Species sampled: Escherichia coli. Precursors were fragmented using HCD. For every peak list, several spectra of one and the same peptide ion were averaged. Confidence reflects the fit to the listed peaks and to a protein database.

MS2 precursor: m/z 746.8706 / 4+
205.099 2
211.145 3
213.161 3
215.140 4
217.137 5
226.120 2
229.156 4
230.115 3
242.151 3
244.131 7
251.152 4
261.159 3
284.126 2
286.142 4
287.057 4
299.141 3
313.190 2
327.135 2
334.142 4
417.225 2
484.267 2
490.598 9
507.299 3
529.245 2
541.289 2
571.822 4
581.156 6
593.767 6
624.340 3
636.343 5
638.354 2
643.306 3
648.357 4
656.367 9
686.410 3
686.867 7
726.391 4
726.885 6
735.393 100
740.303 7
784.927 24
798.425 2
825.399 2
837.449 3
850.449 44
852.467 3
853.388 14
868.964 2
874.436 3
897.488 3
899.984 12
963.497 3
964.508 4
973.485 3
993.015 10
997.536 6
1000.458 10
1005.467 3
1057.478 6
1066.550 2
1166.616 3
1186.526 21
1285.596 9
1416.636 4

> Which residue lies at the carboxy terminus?
Arginine, written R.

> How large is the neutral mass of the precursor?
The value is 2983.453 Da, the product of (m/z − 1.00728) and 4.

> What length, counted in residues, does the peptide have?
Number of residues: 26.

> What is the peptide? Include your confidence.
LHNMEDLFGEVMVPTEEVVEIRGGQR [0.99]

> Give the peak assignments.
417.23 = y4, 686.41 = y6, 507.30 = y9^2, 571.82 = y10^2, 636.34 = y11^2, 686.87 = y12^2, 735.39 = y13^2, 490.60 = y13^3, 784.93 = y14^2, 850.45 = y15^2, 899.98 = y16^2, 964.51 = y17^2, 993.02 = y18^2, 1066.55 = y19^2, 251.15 = b2, 740.30 = b6, 853.39 = b7, 1000.46 = b8, 1057.48 = b9, 529.25 = b9^2, 1186.53 = b10, 593.77 = b10^2, 1285.60 = b11, 643.31 = b11^2, 1416.64 = b12, 798.43 = y7-NH3, 897.49 = y8-NH3, 726.39 = y13-H2O^2, 726.89 = y13-NH3^2, 825.40 = a7, 205.10 = int FG, 261.16 = int LF, 286.14 = int GEV, 334.14 = int FGE

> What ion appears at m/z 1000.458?
m/z 1000.458 is due to b8, that is, the first 8 residues (LHNMEDLF), charge 1+.

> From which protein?
Transcription termination/antitermination protein NusG (nusG, P0AFG0), residues 32 to 57.